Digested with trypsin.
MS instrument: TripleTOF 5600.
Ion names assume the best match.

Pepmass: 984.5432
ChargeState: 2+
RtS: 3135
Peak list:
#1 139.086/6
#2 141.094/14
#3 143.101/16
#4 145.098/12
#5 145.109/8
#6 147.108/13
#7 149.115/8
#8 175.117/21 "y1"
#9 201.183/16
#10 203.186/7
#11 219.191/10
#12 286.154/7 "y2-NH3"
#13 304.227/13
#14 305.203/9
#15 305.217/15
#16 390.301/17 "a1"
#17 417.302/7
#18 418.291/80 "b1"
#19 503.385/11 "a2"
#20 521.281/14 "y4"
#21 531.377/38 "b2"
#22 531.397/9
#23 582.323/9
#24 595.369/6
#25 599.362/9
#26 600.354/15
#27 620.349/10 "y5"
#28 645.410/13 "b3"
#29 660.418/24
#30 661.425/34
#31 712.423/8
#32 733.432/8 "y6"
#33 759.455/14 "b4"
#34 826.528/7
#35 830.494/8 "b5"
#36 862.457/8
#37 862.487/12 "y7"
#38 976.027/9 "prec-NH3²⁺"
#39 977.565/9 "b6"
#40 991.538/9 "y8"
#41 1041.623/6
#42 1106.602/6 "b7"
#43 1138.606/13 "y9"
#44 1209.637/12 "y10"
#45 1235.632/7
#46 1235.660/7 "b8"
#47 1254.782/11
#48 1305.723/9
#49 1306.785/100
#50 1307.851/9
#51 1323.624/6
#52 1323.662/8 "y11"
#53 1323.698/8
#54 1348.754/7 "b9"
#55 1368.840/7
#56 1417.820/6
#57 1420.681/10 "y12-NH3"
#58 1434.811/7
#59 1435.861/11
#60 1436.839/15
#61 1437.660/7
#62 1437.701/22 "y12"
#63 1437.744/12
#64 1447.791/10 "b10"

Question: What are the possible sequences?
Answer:
1. (itraq8)-LLNNAFEELVAFQR, probability 0.99

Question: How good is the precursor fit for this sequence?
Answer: The calculated m/z equals 984.5464; accordingly, the error equals -3.3 ppm.